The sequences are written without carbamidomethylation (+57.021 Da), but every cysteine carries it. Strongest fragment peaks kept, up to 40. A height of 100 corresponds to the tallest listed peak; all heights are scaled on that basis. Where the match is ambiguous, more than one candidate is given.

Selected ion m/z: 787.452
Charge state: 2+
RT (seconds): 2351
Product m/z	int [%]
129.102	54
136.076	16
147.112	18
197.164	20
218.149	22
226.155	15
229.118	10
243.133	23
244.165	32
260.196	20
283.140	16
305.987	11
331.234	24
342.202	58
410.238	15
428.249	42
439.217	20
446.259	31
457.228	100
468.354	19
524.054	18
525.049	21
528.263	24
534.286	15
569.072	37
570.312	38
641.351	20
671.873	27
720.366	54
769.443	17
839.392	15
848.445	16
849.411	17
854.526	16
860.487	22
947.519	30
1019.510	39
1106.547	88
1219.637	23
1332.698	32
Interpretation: KILISGLEPSTPYR
ID confidence: probable
PTMs: none; Neutral mass: 1572.889 Da; Stretches of unproven order: K1-I2, G6-L7, P9-R14
Peaks accounted for: y6 = 720.366, y7 = 849.411, y9 = 1019.510, y10 = 1106.547, y11 = 1219.637, y12 = 1332.698, b4 = 468.354, b8 = 854.526, imm(Y) = 136.076

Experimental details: The sample is from Homo sapiens. Fragmentation technique: HCD.